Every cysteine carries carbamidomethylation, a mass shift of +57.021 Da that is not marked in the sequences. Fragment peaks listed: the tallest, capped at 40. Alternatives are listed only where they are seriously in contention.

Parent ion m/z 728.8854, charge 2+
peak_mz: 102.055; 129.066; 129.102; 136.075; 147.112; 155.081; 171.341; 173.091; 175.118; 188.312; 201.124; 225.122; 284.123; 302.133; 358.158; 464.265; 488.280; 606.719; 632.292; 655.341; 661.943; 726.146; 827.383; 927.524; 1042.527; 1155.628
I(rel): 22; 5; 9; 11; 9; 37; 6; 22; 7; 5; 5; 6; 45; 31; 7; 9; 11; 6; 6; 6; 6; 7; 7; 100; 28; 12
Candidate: ATELDPTLQGAVNK
ID confidence: fairly confident
Matched intensity: 75%
Fragment matches: imm E (102.055), int. GA (129.066), y1-H2O (129.102), y1 (147.112), b2-H2O (155.081), b2 (173.091), b3-H2O (284.123), b3 (302.133), int. ELD (358.158), y9²⁺ (464.265), y5 (488.280), y9 (927.524), y11 (1155.628)

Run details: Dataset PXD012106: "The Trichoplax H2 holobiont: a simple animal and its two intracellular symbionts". The sample material stems from Trichoplax sp. H2. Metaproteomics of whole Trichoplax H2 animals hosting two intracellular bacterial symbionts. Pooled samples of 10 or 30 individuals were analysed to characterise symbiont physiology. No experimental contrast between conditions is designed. The sample: material: whole animals. The protease here was trypsin. The measurements used Q Exactive as the mass spectrometer and HCD for fragmentation.